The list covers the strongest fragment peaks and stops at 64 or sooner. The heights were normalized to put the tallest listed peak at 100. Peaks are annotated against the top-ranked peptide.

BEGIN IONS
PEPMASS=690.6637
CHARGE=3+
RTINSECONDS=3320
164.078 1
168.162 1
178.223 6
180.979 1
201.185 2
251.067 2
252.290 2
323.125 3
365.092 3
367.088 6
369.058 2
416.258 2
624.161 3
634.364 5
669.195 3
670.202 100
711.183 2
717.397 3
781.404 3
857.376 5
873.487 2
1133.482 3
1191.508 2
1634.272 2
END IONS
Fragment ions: y3 (416.258), y5 (634.364), y6-CH4SO (717.397), y6 (781.404), b7 (857.376), y8-CH4SO (873.487), b9 (1133.482)
Sequence: TRSYYADFEGVM(ox)AFLQR, fairly high
Mods: oxidation on M12 | Formula: C93H136N24O28S | Monoisotopic mass: 2068.9677 Da | Mass error: +0.8 ppm | Share of listed intensity explained: 14% | Bond coverage: 5 of 16 | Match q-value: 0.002 | Source protein: UvrABC system protein A (uvrA, A0QYW4) | Protein's organism: Mycolicibacterium smegmatis | Order taken from the database: T1-D7, F8-E9, G10-V11, A13-F14, L15-R17

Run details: Sample organism: Mycolicibacterium smegmatis. Sample details: material: cells; genotype: wild type (untagged); time: exponential phase (6 h); medium: Middlebrook 7H9 with 0.2% glycerol and 0.05% Tween 80; extract: anti-FLAG immunoprecipitation eluate. Proteolysis was carried out with trypsin. Acquisition: HCD on Orbitrap Fusion Lumos.